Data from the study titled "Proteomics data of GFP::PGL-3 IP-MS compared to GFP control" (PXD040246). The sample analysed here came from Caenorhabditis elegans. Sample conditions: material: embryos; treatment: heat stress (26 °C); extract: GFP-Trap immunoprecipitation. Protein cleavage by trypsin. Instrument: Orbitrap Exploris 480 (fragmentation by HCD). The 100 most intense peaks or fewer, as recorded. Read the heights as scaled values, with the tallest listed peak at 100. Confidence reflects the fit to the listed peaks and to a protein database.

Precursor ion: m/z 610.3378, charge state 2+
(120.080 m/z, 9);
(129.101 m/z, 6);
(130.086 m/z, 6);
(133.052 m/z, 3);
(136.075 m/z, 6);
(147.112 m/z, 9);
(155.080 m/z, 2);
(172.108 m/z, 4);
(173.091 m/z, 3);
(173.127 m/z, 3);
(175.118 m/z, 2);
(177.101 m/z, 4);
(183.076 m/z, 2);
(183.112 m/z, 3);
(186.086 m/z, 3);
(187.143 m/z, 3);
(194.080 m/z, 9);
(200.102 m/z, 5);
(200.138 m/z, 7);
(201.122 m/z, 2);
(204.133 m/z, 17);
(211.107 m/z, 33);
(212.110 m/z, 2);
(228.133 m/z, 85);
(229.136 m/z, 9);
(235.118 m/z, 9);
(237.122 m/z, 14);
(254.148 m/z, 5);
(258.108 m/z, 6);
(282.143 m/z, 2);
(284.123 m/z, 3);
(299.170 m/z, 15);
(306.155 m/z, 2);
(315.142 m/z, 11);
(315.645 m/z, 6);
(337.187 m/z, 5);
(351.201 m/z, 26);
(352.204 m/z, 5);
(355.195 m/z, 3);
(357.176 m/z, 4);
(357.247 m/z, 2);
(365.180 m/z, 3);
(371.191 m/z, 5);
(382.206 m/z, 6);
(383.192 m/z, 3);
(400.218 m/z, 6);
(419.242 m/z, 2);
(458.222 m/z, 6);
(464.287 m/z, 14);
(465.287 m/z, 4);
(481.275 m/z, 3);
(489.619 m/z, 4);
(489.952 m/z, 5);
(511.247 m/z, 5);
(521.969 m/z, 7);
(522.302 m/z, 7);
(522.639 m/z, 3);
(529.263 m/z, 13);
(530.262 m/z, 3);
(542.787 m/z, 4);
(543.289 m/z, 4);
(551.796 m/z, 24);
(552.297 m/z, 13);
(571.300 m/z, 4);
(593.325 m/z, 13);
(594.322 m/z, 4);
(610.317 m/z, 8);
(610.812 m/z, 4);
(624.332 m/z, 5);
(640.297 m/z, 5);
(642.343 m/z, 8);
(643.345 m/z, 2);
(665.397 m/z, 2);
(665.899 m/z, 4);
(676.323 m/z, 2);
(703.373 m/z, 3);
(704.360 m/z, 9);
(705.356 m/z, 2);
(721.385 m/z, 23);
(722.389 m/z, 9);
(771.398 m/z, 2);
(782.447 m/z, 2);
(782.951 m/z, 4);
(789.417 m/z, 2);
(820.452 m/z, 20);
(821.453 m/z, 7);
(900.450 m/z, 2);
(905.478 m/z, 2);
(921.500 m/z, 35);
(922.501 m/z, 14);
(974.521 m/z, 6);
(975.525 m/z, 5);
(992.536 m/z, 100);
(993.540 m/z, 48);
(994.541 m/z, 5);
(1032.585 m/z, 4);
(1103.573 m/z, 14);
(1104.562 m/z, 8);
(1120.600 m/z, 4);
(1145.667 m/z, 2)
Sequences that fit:
1. VQATVQEIFGK	0.99
Modifications: none
Calculated monoisotopic mass: 1218.6608 Da
Precursor error: +0.2 ppm
Explained intensity: 75%
Explained peaks:
  120.080 immonium F
  129.101 y1-H2O
  130.086 y1-NH3
  147.112 y1
  155.080 int(AT-H2O)
  172.108 int(QA-CO)
  173.091 int(AT)
  173.127 int(TV-CO)
  183.112 int(TV-H2O)
  200.102 int(QA)
  200.138 a2
  201.122 int(TV)
  204.133 y2
  211.107 b2-NH3
  212.110 b2-NH3 isotope
  228.133 b2
  229.136 b2 isotope
  258.108 int(QE)
  282.143 b3-NH3
  299.170 b3
  351.201 y3
  352.204 y3 isotope
  357.176 int(VQE)
  371.191 int(QEI)
  382.206 b4-H2O
  383.192 b4-NH3
  400.218 b4
  458.222 int(TVQE)
  464.287 y4
  465.287 y4 isotope
  481.275 b5-H2O
  551.796 y10-H2O^2+
  552.297 y10-H2O^2+ isotope
  593.325 y5
  594.322 y5 isotope
  703.373 y6-H2O
  704.360 y6-NH3
  721.385 y6
  722.389 y6 isotope
  820.452 y7
  821.453 y7 isotope
  921.500 y8
  922.501 y8 isotope
  974.521 y9-H2O
  975.525 y9-H2O isotope
  992.536 y9
  993.540 y9 isotope
  994.541 y9 2nd isotope
  1103.573 y10-NH3
  1120.600 y10